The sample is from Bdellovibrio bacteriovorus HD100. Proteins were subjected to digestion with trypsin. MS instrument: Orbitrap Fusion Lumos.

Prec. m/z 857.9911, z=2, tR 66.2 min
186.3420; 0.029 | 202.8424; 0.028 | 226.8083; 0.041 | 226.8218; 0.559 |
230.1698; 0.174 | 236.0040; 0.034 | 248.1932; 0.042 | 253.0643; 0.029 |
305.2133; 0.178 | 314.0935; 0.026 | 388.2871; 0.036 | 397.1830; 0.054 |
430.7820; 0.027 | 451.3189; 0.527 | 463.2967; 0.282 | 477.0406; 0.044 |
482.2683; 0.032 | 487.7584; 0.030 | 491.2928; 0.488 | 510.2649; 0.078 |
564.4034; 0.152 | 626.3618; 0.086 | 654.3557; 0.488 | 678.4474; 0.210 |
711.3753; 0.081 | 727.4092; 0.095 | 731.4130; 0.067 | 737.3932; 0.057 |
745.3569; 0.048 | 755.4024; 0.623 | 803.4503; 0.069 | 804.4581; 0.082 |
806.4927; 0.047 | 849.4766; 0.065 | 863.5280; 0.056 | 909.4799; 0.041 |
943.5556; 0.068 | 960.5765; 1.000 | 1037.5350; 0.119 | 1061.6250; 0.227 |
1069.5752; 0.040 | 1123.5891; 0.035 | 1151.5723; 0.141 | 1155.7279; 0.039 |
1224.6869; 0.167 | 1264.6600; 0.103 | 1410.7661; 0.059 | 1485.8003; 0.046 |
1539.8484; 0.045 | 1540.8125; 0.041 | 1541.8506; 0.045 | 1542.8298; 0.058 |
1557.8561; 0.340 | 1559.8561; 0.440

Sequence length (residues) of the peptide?
9 residues long.

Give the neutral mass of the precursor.
Taking the proton mass 1.00728 off the m/z and then multiplying by 2 gives 1713.968 Da.

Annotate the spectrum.
305.2133 (cleaved tag); 397.1830 (PGQN internal); 451.3189 (y1); 463.2967 (a1); 491.2928 (b1); 510.2649 (PGQNI internal); 564.4034 (y2); 626.3618 (a2); 654.3557 (b2); 678.4474 (y3); 727.4092 (a3); 737.3932 (b3-H2O); 755.4024 (b3); 849.4766 (parent-NH3++); 863.5280 (y5); 909.4799 (b5); 943.5556 (y6-NH3); 960.5765 (y6); 1037.5350 (b6); 1061.6250 (y7); 1123.5891 (a7); 1151.5723 (b7); 1224.6869 (y8); 1264.6600 (b8)

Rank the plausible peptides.
(+304.21)-WYTPGQNIK(+304.21)
Reliability: firm

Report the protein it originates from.
SH3b domain-containing protein (Bd0886, Q6MPG8), residues 205 to 213.

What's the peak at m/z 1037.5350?
The identity of the m/z 1037.5350 peak is b6: the first 6 residues (WYTPGQ), charge 1+.